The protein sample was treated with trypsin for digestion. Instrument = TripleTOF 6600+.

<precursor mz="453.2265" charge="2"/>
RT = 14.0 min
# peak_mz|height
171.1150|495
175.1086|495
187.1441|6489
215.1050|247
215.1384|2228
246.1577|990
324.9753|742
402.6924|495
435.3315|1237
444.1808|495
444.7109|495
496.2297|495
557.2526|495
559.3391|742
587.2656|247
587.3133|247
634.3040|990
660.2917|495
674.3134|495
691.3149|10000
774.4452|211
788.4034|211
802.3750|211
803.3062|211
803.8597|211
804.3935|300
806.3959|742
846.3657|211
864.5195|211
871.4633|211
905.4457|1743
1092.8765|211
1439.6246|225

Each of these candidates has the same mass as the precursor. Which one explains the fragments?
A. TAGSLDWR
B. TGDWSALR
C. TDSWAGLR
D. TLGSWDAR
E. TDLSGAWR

Pick D, TLGSWDAR. The counts of b and y ions that match are 1 for A, 1 for B, 1 for C, 6 for D and 1 for E.

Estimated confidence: very likely, 95%
Fragment assignments: 187.14: a2, 215.14: b2, 246.16: y2, 444.71: p-NH3 2+, 634.30: y5, 660.29: b6, 691.31: y6, 804.39: y7, 905.45: p